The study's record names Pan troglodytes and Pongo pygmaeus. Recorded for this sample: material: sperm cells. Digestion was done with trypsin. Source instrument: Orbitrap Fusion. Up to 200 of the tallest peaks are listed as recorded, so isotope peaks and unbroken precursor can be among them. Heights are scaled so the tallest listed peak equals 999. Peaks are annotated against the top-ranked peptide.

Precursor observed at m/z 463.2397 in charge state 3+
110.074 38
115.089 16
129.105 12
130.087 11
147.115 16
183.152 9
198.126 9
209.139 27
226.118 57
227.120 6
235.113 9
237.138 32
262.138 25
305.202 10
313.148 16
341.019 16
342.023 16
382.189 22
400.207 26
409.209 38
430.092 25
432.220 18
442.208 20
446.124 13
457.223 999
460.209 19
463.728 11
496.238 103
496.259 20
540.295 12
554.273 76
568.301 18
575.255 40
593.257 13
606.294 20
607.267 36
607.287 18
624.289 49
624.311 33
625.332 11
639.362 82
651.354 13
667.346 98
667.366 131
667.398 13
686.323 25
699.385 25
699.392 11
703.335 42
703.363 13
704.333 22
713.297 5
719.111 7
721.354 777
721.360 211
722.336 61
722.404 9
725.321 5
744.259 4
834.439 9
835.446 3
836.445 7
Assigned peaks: 457.223 = b4, 721.354 = y6, 667.366 = b6, 496.238 = y4, 639.362 = a6, 554.273 = b5, 226.118 = int(PQ), 624.289 = y5, 703.335 = y6-H2O, 110.074 = imm H, 409.209 = y3, 607.267 = y5-NH3, 237.138 = b2, 209.139 = a2, 400.207 = b3, 262.138 = y2, 704.333 = y6-H2O iso1, 382.189 = b3-H2O, 606.294 = y5-H2O, 147.115 = y1, 130.087 = y1-NH3, 198.126 = int(PQ-CO), 834.439 = y7, 227.120 = int(PQ) iso1, 835.446 = y7 iso1
Leading candidate: HVYGPLPQSFDK
Confidence: almost certain, 99%
Modified residues: none
Monoisotopic mass: 1386.6932 Da
Precursor mass error: +2.9 ppm
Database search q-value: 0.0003
Precursor neutral mass: 1386.697 Da